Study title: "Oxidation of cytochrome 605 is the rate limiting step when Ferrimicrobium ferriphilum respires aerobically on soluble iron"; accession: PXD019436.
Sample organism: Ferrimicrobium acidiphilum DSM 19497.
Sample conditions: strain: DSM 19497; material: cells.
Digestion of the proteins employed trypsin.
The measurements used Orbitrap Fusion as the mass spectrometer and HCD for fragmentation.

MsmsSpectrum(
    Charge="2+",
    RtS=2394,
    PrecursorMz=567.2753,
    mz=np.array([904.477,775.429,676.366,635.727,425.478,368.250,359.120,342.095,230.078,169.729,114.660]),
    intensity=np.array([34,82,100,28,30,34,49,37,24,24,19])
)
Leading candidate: DNEVTAISER
Probability correct: 90%
Lower-ranked matches: none
Modified residues: none
Precursor mass error: +0.0 ppm
Bond coverage: 3 of 9
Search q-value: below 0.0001
Protein: Proline--tRNA ligase (proS, A0A0D8FWE4)
Residues: 480-489
Precursor neutral mass: 1132.536 Da
Order not fixed by the main ion series: D1-N2, T5-R10
Ion assignments: y6 = 676.366; y7 = 775.429; b3 = 359.120; b3-17 = 342.095; y8 = 904.477; b2 = 230.078